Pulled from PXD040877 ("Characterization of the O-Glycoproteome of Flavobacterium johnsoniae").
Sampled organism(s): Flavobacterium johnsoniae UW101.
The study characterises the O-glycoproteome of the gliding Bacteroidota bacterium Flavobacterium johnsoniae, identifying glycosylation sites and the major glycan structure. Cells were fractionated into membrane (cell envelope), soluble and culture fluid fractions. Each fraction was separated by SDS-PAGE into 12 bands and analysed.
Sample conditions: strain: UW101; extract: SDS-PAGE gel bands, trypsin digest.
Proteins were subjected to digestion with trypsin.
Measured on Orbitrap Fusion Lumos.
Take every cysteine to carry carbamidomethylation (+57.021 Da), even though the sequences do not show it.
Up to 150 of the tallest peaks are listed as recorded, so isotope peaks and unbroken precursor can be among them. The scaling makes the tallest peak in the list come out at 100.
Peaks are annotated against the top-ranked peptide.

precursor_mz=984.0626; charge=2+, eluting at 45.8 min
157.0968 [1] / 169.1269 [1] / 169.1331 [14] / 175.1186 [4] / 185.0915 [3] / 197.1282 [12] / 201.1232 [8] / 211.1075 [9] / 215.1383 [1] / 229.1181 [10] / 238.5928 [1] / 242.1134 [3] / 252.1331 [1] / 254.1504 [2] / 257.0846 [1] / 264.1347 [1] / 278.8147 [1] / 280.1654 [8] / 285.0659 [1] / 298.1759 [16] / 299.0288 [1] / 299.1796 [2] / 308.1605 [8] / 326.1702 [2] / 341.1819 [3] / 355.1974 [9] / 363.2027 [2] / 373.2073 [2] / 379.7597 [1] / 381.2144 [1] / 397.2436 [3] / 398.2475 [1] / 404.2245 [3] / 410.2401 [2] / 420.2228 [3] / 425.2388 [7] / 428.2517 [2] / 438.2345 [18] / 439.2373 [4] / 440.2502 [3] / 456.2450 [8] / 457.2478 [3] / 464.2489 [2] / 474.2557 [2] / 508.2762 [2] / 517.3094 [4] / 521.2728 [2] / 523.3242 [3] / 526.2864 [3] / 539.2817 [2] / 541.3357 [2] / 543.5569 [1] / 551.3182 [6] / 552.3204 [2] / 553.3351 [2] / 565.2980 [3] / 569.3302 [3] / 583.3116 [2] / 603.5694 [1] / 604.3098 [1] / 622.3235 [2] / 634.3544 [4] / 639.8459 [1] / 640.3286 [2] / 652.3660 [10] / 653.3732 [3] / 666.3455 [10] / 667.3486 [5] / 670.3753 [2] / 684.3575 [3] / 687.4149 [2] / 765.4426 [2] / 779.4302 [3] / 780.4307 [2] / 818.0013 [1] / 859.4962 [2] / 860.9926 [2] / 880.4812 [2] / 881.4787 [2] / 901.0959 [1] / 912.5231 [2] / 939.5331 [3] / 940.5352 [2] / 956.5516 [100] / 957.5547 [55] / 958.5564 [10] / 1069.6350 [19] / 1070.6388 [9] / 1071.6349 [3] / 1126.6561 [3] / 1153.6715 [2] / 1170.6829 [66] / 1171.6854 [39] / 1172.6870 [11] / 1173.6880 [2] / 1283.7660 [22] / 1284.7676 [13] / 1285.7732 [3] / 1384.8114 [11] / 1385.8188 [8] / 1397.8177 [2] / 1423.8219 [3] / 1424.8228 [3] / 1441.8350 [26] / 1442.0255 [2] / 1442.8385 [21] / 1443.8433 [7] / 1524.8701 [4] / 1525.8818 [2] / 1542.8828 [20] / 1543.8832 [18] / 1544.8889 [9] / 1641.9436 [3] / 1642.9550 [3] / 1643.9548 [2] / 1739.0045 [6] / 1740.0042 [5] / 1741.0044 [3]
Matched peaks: 956.5516 -> y10, 1170.6829 -> y12, 957.5547 -> y10 iso1, 1171.6854 -> y12 iso1, 1441.8350 -> y15, 1283.7660 -> y13, 1442.8385 -> y15 iso1, 1542.8828 -> y16, 1069.6350 -> y11, 1543.8832 -> y16 iso1, 298.1759 -> a3, 169.1331 -> internal-PV-CO, 1284.7676 -> y13 iso1, 197.1282 -> internal-PV, 1384.8114 -> y14, 1172.6870 -> y12 iso2, 666.3455 -> b7-H2O, 229.1181 -> b2, 958.5564 -> y10 iso2, 1070.6388 -> y11 iso1, 1544.8889 -> y16 iso2, 355.1974 -> internal-PVTG, 211.1075 -> b2-H2O, 456.2450 -> internal-PVTGT, 1385.8188 -> y14 iso1, 308.1605 -> b3-H2O, 201.1232 -> a2, 425.2388 -> b4, 1443.8433 -> y15 iso2, 1739.0045 -> y18, 1740.0042 -> y18 iso1, 667.3486 -> b7-H2O iso1, 517.3094 -> y5, 1524.8701 -> y16-H2O, 175.1186 -> y1, 1741.0044 -> y18 iso2, 1285.7732 -> y13 iso2, 1071.6349 -> y11 iso2, 684.3575 -> b7, 939.5331 -> y10-NH3, 440.2502 -> internal-PATAV, 526.2864 -> b5, 341.1819 -> internal-PATA, 1424.8228 -> y15-H2O iso1, 779.4302 -> b8-H2O, 569.3302 -> internal-PVTGTI, 1423.8219 -> y15-H2O, 457.2478 -> internal-PVTGT iso1, 397.2436 -> a4, 1642.9550 -> y17 iso1, 404.2245 -> y4, 565.2980 -> b6-H2O, 1641.9436 -> y17, 687.4149 -> y7, 1173.6880 -> y12 iso3, 1525.8818 -> y16-H2O iso1, 508.2762 -> b5-H2O, 553.3351 -> internal-PATAVL, 859.4962 -> y9, 880.4812 -> b9-H2O, 299.1796 -> a3 iso1, 1643.9548 -> y17 iso2, 940.5352 -> y10-NH3 iso1, 583.3116 -> b6, 780.4307 -> b8-H2O iso1, 326.1702 -> b3, 881.4787 -> b9-H2O iso1, 860.9926 -> y18-H2O 2+, 373.2073 -> internal-TGTI, 215.1383 -> internal-TI, 398.2475 -> a4 iso1
Candidates, best first: {"[+26.0157]-TTPVTGTITIPATAVLGATR": "85%", "something else": "15%"}
Calculated monoisotopic mass: 1966.1099 Da; Matched intensity: 85%; Species: Flavobacterium johnsoniae; Neutral mass: 1966.111 Da